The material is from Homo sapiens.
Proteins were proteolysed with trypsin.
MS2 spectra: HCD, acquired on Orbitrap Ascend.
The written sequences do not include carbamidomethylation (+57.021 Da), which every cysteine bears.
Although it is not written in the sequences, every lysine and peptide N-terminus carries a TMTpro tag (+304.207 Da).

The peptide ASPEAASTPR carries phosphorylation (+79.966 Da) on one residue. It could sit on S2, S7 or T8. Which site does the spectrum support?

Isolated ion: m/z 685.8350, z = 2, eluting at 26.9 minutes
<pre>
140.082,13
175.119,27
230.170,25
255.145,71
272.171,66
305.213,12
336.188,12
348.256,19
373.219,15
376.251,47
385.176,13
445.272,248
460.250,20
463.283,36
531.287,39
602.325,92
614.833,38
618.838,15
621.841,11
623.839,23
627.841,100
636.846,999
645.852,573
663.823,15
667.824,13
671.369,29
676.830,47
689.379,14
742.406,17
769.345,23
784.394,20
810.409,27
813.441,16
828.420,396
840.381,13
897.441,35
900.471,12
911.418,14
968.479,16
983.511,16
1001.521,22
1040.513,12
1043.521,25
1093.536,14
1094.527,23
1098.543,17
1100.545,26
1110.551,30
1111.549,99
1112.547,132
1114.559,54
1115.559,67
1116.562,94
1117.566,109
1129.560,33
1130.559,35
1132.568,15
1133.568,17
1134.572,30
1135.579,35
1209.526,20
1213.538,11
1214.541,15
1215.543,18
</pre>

y(5)+ at 531.287, y(6)+ at 602.325 and y(8)+ at 828.420 will fit S2 but will not fit S7. The assignment to S2 agrees with y(5)+ at 531.287, y(6)+ at 602.325 and y(8)+ at 828.420, while the assignment to T8 does not. The modification lies on S2, hence AS(+79.97)PEAASTPR.

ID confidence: confident
Annotation: [(175.119, "y(1)+"), (255.145, "y(2)-NH3+"), (272.171, "y(2)+"), (305.213, "whole tag"), (348.256, "a(1)+"), (373.219, "y(3)+"), (376.251, "b(1)+"), (445.272, "b(2)-H3PO4+"), (460.250, "y(4)+"), (531.287, "y(5)+"), (602.325, "y(6)+"), (636.846, "prec-H3PO4++"), (671.369, "b(4)-H3PO4+"), (676.830, "prec-H2O++"), (742.406, "b(5)-H3PO4+"), (769.345, "b(4)+"), (810.409, "y(8)-H2O+"), (813.441, "b(6)-H3PO4+"), (828.420, "y(8)+"), (840.381, "b(5)+"), (897.441, "y(9)-H3PO4+"), (900.471, "b(7)-H3PO4+"), (911.418, "b(6)+"), (1001.521, "b(8)-H3PO4+")]